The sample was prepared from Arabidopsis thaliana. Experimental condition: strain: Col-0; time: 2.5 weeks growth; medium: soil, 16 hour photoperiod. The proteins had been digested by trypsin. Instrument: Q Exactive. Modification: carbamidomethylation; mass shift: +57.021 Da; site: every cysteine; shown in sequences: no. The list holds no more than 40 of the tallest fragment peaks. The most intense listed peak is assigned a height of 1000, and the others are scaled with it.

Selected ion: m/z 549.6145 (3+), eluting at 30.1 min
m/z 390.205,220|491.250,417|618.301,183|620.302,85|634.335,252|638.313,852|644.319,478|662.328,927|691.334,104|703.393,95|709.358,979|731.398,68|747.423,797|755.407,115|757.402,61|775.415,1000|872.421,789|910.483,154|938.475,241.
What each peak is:
m/z 390.21: y3 +NEK
m/z 491.25: y4 +T
m/z 638.31: y5 +F
m/z 709.36: y6 +A
m/z 872.42: y7 +Y
m/z 662.33: b6
m/z 775.42: b7 +I
m/z 938.48: b8 +Y
m/z 620.30: y5-H2O
m/z 644.32: b6-H2O
m/z 757.40: b7-H2O
m/z 634.34: a6
m/z 747.42: a7
m/z 910.48: a8
Sequence: YRPSGTIYAFTNEK
P(correct): 0.90
Modifications: none | Mass error: +7.1 ppm | Explained intensity: 93% | Precursor neutral mass: 1645.822 Da | Peptide ends: one end was not made by the enzyme | Residues the ladder does not order: Y1-T6, N12-K14